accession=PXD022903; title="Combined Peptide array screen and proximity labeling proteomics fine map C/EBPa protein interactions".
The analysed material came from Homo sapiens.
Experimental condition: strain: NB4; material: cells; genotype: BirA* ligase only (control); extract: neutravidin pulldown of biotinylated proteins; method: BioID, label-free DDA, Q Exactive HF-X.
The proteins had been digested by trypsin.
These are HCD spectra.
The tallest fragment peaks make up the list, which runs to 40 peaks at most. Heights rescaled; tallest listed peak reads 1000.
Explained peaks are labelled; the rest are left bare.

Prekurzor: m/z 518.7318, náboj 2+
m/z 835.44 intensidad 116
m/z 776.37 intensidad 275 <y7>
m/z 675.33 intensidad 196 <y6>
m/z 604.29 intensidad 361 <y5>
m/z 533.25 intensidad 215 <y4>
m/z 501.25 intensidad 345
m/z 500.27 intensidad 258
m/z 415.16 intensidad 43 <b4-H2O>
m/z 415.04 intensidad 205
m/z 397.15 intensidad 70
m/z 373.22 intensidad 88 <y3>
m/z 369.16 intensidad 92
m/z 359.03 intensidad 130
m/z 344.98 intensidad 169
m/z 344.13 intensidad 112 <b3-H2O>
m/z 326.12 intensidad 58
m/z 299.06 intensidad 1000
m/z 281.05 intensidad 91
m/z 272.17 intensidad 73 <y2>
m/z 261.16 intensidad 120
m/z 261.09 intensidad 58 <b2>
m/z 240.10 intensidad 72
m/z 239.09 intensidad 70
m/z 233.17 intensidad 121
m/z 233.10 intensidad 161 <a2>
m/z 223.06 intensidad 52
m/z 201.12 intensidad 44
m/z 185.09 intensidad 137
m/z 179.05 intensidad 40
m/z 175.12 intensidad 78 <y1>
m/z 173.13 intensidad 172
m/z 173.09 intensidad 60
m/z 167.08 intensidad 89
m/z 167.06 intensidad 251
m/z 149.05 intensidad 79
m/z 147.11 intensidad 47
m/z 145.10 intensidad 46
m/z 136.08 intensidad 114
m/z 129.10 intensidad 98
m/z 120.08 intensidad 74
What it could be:
1. EMTAAC[Carbamidomethyl]TPR (almost certain)
Molecular formula: C40H69N13O15S2
Calculated mass: 1035.4478 Da
Bond coverage: 7 of 8
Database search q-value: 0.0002
Source protein: DNA mismatch repair protein Mlh1 (MLH1, P40692)
Neutral mass: 1035.449 Da
Residues the ladder does not order: E1-M2